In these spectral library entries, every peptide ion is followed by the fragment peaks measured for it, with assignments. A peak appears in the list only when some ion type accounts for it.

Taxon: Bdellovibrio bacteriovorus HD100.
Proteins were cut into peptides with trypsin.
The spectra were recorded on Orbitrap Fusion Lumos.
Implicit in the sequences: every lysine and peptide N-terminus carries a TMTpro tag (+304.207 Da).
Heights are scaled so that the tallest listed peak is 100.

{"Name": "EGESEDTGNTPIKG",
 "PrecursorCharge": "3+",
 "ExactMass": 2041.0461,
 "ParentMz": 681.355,
 "peaks": [[216.10,11,"internal NT"],[217.08,7,"internal ES"],[273.12,7,"internal TGN"],[305.21,11,"intact tag"],[332.11,5,"internal SED"],[359.74,26,"y4^2+"],[388.15,4,"internal DTGN"],[401.26,5,"y5-H2O^2+"],[434.26,17,"b1"],[491.28,5,"b2"],[508.34,75,"y2"],[620.32,36,"b3"],[621.42,21,"y3"],[643.45,8,"internal PIK"],[689.34,11,"b4-H2O"],[707.35,26,"b4"],[718.48,100,"y4"],[808.40,5,"a5"],[819.53,7,"y5"],[836.40,27,"b5"],[951.42,43,"b6"],[1052.47,14,"b7"],[1091.48,6,"b8-H2O"],[1109.49,19,"b8"],[1223.53,15,"b9"]]}
Match probability: 99%

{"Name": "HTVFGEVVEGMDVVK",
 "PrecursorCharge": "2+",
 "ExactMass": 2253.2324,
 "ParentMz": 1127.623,
 "peaks": [[305.21,23,"intact tag"],[414.28,24,"a1"],[442.27,81,"b1"],[451.32,100,"y1"],[525.31,12,"b2-H2O"],[537.80,8,"b7^2+"],[543.32,44,"b2"],[550.39,54,"y2"],[614.39,17,"a3"],[624.38,25,"b3-H2O"],[642.39,55,"b3"],[649.46,52,"y3"],[761.46,12,"a4"],[764.48,24,"y4"],[789.46,46,"b4"],[846.48,13,"b5"],[895.52,9,"y5"],[952.55,47,"y6"],[975.52,58,"b6"],[1046.59,9,"a7"],[1074.59,37,"b7"],[1081.58,33,"y7"],[1118.62,28,"p-H2O^2+"],[1173.66,30,"b8"],[1180.66,28,"y8"],[1279.72,9,"y9"],[1302.70,20,"b9"],[1359.72,12,"b10"],[1465.79,19,"y11"],[1605.79,28,"b12"],[1612.85,28,"y12"],[1704.85,16,"b13"],[1803.93,12,"b14"],[1812.97,16,"y14"]]}
Match probability: 99%

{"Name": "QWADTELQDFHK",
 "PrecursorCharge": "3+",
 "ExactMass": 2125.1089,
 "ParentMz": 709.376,
 "peaks": [[231.10,4,"internal TE"],[244.09,7,"internal QD"],[257.14,5,"internal FH-CO"],[285.13,7,"internal FH"],[294.69,47,"y2^2+"],[305.21,15,"intact tag"],[357.18,8,"internal LQD"],[368.23,9,"y3^2+"],[425.74,11,"y4^2+"],[433.27,45,"b1"],[451.32,100,"y1"],[481.26,13,"y5-NH3^2+"],[489.77,8,"y5^2+"],[546.31,9,"y6^2+"],[588.38,57,"y2"],[591.36,7,"a2"],[619.35,32,"b2"],[690.39,25,"b3"],[703.37,6,"p-H2O^3+"],[735.45,31,"y3"],[805.42,47,"b4"],[847.42,12,"y11^2+"],[850.47,27,"y4"],[888.45,6,"b5-H2O"],[906.46,22,"b5"],[961.51,13,"y5-NH3"],[978.52,14,"y5"],[1007.51,9,"a6"],[1017.49,6,"b6-H2O"],[1035.50,64,"b6"],[1091.62,6,"y6"],[1148.59,18,"b7"],[1321.71,7,"y8"],[1391.68,19,"b9"],[1507.77,4,"y10"],[1538.73,7,"b10"]]}
Match probability: 99%

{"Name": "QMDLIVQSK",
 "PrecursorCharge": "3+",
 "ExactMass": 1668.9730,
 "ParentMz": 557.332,
 "peaks": [[305.21,38,"intact tag"],[324.70,8,"y3-H2O^2+"],[433.27,12,"b1"],[451.32,78,"y1"],[538.35,59,"y2"],[649.39,19,"y3-NH3"],[666.41,30,"y3"],[679.34,100,"b3"],[764.43,9,"a4"],[765.48,7,"y4"],[792.42,74,"b4"],[905.51,28,"b5"]]}
Match probability: 99%

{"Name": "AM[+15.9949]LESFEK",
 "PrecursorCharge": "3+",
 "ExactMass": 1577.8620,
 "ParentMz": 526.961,
 "peaks": [[120.08,23,"imm F"],[305.21,23,"intact tag"],[376.25,29,"b1"],[451.32,100,"y1"],[459.29,14,"b2-CH4SO"],[523.29,44,"b2"],[580.36,46,"y2"],[636.37,23,"b3"],[765.41,17,"b4"],[814.46,12,"y4"]]}
Match probability: 99%

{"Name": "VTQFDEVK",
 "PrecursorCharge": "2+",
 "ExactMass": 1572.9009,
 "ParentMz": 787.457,
 "peaks": [[305.21,72,"intact tag"],[376.29,48,"a1"],[404.28,100,"b1"],[451.32,96,"y1"],[505.33,27,"b2"],[550.39,35,"y2"],[633.39,26,"b3"],[661.42,25,"y3-H2O"],[679.43,45,"y3"],[794.45,22,"y4"],[895.49,50,"b5"],[941.53,38,"y5"],[1024.53,52,"b6"],[1123.59,47,"b7"],[1170.64,45,"y7"]]}
Match probability: 99%